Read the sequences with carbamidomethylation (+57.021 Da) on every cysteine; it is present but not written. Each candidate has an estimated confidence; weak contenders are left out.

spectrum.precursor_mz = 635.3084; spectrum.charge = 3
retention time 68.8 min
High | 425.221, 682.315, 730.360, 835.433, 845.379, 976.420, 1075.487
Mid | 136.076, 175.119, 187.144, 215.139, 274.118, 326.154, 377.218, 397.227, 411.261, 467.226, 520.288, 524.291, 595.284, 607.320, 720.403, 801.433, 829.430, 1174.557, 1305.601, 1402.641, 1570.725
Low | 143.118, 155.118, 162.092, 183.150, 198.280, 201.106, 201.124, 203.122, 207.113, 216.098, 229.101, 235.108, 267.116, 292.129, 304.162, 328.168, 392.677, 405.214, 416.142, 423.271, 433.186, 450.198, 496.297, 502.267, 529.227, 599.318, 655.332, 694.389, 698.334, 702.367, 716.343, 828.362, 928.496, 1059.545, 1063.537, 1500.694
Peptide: FSGIPPMVVMYSQYER
Match probability: 99%
Competing matches: -
Chemical formula: C87H130N20O24S2
Calculated monoisotopic mass: 1902.9008 Da
Error: +1.3 ppm
Intensity explained: 72%
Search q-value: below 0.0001
Neutral mass: 1902.903 Da
Order not shown by the fragments: F1-S2
Peak identities: imm. Y = 136.076; y1+ = 175.119; internal PM-CO = 201.106; a2+ = 207.113; internal SQ = 216.098; internal PM = 229.101; b2+ = 235.108; b3-H2O+ = 274.118; b3+ = 292.129; y2+ = 304.162; internal PPM = 326.154; internal PMV = 328.168; a4+ = 377.218; b4+ = 405.214; internal PPMV = 425.221; y3-NH3+ = 450.198; y3+ = 467.226; b5+ = 502.267; internal PPMVV = 524.291; y4+ = 595.284; b6+ = 599.318; internal PPMVVM = 655.332; y5+ = 682.315; a7+ = 702.367; b7+ = 730.360; a8+ = 801.433; b8+ = 829.430; y6+ = 845.379; b9+ = 928.496; y7+ = 976.420; b10+ = 1059.545; y8+ = 1075.487; y9+ = 1174.557; y10+ = 1305.601; y11+ = 1402.641
Probably co-isolated: TLITIGDQDIDLSPTFR, charge 3, m/z 635.67; its peaks: b2+ = 215.139; y4+ = 520.288; y5+ = 607.320; y6+ = 720.403; y7+ = 835.433; y9+ = 1063.537

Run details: The sample is from Schistosoma mansoni. Experimental condition: material: esophageal fragment; time: adult, 45 days after mouse infection. Digestion was done with trypsin.